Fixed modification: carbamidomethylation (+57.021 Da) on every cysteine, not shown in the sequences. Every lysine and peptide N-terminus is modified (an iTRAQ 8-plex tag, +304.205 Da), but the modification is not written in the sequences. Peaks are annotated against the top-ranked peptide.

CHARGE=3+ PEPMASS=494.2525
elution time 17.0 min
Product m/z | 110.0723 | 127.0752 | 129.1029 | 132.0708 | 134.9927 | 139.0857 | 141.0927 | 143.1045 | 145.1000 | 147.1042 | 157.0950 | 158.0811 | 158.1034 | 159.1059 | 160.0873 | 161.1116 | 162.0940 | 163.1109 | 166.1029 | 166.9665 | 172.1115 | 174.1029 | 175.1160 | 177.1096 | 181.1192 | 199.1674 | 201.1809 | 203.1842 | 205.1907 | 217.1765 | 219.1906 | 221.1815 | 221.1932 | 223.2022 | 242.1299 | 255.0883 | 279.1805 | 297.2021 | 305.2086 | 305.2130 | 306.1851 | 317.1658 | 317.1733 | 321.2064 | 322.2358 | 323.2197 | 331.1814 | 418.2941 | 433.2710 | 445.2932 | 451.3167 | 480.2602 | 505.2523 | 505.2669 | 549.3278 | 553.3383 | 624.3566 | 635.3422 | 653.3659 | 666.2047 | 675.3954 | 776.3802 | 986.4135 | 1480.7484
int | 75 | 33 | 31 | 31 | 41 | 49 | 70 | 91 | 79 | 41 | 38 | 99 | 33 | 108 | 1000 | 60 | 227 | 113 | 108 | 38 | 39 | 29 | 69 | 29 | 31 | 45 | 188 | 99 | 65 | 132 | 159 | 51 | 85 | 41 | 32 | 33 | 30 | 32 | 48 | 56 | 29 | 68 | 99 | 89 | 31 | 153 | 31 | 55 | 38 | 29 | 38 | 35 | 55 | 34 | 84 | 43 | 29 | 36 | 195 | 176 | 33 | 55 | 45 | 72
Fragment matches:
ion	m/z
y1 +R	175.1160
y4 +GSW	505.2523
y5++ +R	331.1814
y6 +D	776.3802
b1 +I	418.2941
precursor	1480.7484
cleaved tag	305.2130
Putative IDs:
#1 IGDDDRGSWR, probability 0.90
Calculated monoisotopic mass: 1479.7373 Da; Backbone bonds with an ion: 5 of 9; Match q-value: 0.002; Taxon: Mus musculus; Measured neutral mass: 1479.736 Da; Order not shown by the fragments: G2-D4, G7-W9

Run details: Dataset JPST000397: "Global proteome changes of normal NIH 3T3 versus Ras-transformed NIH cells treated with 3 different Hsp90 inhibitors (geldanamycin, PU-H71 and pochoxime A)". Sample: Mus musculus. Sample conditions: material: cultured fibroblast cells; time: 24 h treatment; medium: DMEM with 10% fetal bovine serum; mixed in run: normal NIH-3T3 and Ras-transformed NIH-3T3 cells treated with vehicle (DMSO), geldanamycin, PU-H71 or pochoxime A. Protease for the digest: trypsin. Recorded on TripleTOF 5600.